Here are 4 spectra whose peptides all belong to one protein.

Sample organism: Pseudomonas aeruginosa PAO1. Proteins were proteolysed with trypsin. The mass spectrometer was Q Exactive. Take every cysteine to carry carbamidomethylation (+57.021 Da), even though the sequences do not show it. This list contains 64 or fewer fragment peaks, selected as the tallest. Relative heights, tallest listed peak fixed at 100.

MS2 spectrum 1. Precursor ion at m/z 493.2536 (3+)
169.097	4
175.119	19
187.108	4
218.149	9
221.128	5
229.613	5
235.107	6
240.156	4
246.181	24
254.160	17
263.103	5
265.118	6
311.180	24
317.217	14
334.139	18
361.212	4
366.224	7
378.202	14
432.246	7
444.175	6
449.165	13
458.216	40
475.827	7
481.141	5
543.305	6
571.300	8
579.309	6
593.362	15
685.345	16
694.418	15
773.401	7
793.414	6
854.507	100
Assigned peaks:
* 229.613 = b4²⁺
* 246.181 = y2
* 254.160 = b2
* 311.180 = b3
* 334.139 = int(DFA)
* 361.212 = y3
* 432.246 = y4
* 449.165 = int(DFAD)
* 458.216 = b4
* 543.305 = a5
* 571.300 = b5
* 579.309 = y5
* 685.345 = b6
* 793.414 = y7
Best candidate: RPGM[+15.9949]INVDFADVK
ID confidence: 0.99

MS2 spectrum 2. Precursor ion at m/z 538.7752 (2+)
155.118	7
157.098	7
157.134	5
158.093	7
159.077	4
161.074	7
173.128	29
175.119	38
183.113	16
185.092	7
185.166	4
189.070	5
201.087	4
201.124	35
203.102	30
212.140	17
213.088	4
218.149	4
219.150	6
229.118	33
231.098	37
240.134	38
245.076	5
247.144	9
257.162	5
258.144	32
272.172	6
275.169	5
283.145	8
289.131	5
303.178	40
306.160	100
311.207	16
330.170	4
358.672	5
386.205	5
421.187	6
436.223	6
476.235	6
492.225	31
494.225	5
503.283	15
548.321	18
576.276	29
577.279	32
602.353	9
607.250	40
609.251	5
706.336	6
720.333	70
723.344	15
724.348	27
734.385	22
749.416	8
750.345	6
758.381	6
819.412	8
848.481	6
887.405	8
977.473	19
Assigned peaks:
* 157.098 = b2
* 158.093 = y1-NH3
* 159.077 = int(GT)
* 173.128 = int(TV-CO)
* 175.119 = y1
* 183.113 = int(TV-H2O)
* 201.124 = int(TV)
* 229.118 = int(ID)
* 240.134 = b3-H2O
* 258.144 = b3
* 289.131 = y2-NH3
* 306.160 = y2
* 421.187 = y3
* 492.225 = y4
* 607.250 = y5
* 720.333 = y6
* 819.412 = y7
* 977.473 = y9
Best candidate: VGTVIDADMR
ID confidence: 0.99

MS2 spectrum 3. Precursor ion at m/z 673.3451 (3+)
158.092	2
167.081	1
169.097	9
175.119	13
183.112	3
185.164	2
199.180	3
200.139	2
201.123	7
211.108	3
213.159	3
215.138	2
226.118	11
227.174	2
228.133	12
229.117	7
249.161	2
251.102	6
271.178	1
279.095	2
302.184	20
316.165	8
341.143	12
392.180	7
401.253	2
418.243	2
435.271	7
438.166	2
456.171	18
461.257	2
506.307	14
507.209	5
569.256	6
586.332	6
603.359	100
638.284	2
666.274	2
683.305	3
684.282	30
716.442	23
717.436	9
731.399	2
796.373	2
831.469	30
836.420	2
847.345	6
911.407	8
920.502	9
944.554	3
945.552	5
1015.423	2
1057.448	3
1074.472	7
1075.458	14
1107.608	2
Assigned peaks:
* 158.092 = y1-NH3
* 169.097 = int(PA)
* 175.119 = y1
* 200.139 = a2
* 201.123 = int(DL-CO)
* 211.108 = b2-NH3
* 226.118 = int(PQ)
* 228.133 = b2
* 229.117 = int(DL)
* 251.102 = int(DY-CO)
* 271.178 = y2-NH3
* 279.095 = int(DY)
* 302.184 = y5²⁺
* 316.165 = int(PAF)
* 341.143 = int(PQD)
* 392.180 = int(LDY)
* 418.243 = y3-NH3
* 435.271 = y3
* 456.171 = int(PQDD)
* 506.307 = y4
* 507.209 = int(DLDY)
* 569.256 = int(PQDDL)
* 586.332 = y5-NH3
* 603.359 = y5
* 666.274 = b6-NH3
* 684.282 = int(PQDDLD)
* 716.442 = y6
* 796.373 = b7
* 831.469 = y7
* 911.407 = b8
* 944.554 = y8
* 1057.448 = b9-NH3
* 1074.472 = b9
* 1107.608 = y9
Best candidate: LNPQDDLDYLDIPAFLR
ID confidence: 0.99

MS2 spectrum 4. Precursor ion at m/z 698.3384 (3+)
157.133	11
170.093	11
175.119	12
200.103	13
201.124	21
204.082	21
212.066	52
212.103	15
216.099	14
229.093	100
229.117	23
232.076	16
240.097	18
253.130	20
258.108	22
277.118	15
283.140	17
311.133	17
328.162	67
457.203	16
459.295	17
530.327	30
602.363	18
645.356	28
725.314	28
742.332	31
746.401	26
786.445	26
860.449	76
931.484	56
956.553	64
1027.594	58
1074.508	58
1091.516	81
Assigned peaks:
* 200.103 = int(AQ)
* 201.124 = int(VE-CO)
* 204.082 = int(CA-CO)
* 212.066 = b2-NH3
* 216.099 = int(NT)
* 229.093 = b2
* 229.117 = int(VE)
* 232.076 = int(CA)
* 277.118 = int(EF)
* 311.133 = b3-NH3
* 328.162 = b3
* 457.203 = b4
* 459.295 = y4
* 530.327 = y5
* 645.356 = y6
* 725.314 = b7-NH3
* 742.332 = b7
* 746.401 = y7
* 860.449 = y8
* 931.484 = y9
* 1091.516 = y10
Best candidate: NNVEGVEFICANTDAQALK
ID confidence: 0.99

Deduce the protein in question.
Cell division protein FtsZ (ftsZ, P47204).

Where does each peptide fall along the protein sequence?
NNVEGVEFICANTDAQALK (33-51), RPGMINVDFADVK (203-215), VGTVIDADMR (295-304), LNPQDDLDYLDIPAFLR (374-390).

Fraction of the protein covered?
15%, that is 59 of 394 residues.